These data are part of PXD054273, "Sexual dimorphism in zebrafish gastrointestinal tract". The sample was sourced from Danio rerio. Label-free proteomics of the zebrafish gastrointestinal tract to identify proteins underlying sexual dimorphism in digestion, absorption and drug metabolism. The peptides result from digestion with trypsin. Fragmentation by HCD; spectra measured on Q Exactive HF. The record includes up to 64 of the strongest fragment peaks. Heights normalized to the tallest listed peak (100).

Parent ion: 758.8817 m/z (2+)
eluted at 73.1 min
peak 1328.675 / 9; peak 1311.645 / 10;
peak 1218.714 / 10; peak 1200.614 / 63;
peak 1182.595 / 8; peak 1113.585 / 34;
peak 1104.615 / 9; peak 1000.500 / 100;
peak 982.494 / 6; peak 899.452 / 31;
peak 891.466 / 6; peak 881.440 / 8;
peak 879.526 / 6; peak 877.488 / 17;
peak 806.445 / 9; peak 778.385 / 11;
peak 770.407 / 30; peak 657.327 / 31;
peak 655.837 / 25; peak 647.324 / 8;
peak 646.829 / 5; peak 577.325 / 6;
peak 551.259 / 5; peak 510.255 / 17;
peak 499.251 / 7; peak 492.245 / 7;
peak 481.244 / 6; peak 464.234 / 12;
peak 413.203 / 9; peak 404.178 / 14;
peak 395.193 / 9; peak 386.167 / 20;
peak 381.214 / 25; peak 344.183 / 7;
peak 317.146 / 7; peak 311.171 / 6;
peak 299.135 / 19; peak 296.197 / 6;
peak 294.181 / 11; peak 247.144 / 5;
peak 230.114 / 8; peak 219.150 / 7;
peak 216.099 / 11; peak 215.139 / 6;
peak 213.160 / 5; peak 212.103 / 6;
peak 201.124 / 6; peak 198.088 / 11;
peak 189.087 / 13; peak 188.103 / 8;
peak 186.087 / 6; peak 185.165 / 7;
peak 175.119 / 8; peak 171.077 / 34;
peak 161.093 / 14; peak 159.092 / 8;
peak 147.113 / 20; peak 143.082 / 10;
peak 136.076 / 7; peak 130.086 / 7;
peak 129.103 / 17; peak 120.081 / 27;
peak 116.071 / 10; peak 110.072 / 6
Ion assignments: 147.11 y1, 294.18 y2, 381.21 y3, 510.26 y4, 657.33 y5, 770.41 y6, 899.45 y7, 1000.50 y8, 1113.59 y9, 1200.61 y10, 1328.68 y11, 189.09 b2, 317.15 b3, 404.18 b4, 129.10 y1-18, 130.09 y1-17, 492.25 y4-18, 881.44 y7-18, 982.49 y8-18, 1182.60 y10-18, 1311.65 y11-17, 655.84 y11-18^2, 171.08 b2-18, 299.14 b3-18, 386.17 b4-18, 499.25 b5-18, 161.09 a2, 188.10 internal QS-28, 198.09 internal QS-18, 201.12 internal SL, 212.10 internal TQ-18, 215.14 internal LT, 216.10 internal QS, 230.11 internal TQ, 344.18 internal LTE, 120.08 immonium F
Peptide candidates:
1. STQSLTELFESFK 0.99
Chemical formula: C68H105N15O24
Monoisotopic mass: 1515.7457 Da
Matched intensity: 76%
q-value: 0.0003
Neutral mass: 1515.749 Da
Peptide ends: one end was not made by the enzyme